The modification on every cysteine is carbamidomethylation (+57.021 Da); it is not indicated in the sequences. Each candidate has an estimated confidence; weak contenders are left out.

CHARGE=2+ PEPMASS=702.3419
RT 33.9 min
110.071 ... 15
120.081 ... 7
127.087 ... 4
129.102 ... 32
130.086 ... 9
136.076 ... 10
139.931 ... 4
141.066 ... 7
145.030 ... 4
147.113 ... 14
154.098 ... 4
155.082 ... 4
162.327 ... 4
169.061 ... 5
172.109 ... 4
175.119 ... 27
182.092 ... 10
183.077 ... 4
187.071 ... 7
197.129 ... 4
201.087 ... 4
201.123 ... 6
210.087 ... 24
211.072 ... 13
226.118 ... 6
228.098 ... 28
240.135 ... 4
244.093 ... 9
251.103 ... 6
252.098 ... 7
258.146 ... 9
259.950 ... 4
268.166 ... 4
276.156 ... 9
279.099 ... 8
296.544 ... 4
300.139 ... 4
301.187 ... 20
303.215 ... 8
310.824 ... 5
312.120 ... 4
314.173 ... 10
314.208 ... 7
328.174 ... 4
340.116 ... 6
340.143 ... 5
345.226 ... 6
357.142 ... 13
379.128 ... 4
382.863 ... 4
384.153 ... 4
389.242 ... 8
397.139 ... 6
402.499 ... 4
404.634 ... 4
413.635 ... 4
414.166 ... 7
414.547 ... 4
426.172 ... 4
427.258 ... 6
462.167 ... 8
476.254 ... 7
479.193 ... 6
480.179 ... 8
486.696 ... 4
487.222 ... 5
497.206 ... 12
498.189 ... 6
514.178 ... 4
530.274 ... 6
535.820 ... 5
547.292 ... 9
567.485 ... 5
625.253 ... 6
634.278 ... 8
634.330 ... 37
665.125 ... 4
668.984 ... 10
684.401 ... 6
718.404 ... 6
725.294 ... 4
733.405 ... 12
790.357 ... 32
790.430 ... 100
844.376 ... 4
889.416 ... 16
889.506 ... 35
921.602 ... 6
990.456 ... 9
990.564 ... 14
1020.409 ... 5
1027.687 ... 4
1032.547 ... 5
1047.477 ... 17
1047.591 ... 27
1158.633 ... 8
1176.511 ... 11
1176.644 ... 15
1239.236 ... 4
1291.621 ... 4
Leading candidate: (ac)-ANEGTVGVSAATER, probable, 90%
Mods: acetylation on the N-terminus | Chemical formula: C56H94N18O24 | Explained intensity: 20% | Species: Homo sapiens | Neutral mass: 1402.669 Da
Matched peaks: y1 175.119 | y4 476.254 | y5 547.292 | y6 634.330 | b2 228.098 | b3 357.142 | b4 414.166 | b2-H2O 210.087 | b2-NH3 211.072 | b3-NH3 340.116 | b4-NH3 397.139 | b5-H2O 497.206 | b5-NH3 498.189

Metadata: This one is from Homo sapiens. The sample: clinical group: histologically normal; time: adult; material: adrenal gland; extract: SDS-PAGE gel protein fractionation; method: gel fractionation, LTQ Orbitrap Elite; fraction: 10. The peptides result from digestion with trypsin. Fragmentation type: HCD.